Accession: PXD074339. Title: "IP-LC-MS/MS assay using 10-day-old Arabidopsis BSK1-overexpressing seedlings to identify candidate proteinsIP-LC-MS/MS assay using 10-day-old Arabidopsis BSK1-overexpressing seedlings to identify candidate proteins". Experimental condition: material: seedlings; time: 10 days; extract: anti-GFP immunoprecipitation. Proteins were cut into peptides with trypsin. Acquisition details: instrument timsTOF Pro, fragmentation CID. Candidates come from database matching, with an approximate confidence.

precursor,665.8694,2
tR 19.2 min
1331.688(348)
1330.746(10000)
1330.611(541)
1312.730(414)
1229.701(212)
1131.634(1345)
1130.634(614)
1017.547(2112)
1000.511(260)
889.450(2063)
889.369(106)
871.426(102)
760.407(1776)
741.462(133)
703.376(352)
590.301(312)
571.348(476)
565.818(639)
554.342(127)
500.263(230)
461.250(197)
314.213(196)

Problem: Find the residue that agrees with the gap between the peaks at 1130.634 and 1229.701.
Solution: The spacing of 99.067 matches valine (V), whose residue mass is 99.068.

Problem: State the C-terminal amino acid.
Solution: Residue: arginine (R).

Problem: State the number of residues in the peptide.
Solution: 12 residues in total.

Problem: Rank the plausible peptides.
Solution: TVIKEGLEASQR
Probability correct: 0.99

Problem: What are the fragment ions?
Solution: b3 at 314.213, y4 at 461.250, y9-H2O 2+ at 500.263, y10 2+ at 565.818, b5 at 571.348, y5 at 590.301, y6 at 703.376, b7 at 741.462, y7 at 760.407, y8-H2O at 871.426, y8 at 889.450, y9-NH3 at 1000.511, y9 at 1017.547, y10 at 1130.634, y11 at 1229.701, parent at 1330.746

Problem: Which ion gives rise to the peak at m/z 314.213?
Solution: m/z: 314.213 | Ion: b3 | Description: the first 3 residues (TVI), charge 1+

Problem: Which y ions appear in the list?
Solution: y4, y5, y6, y7, y8, y9, y10 and y11.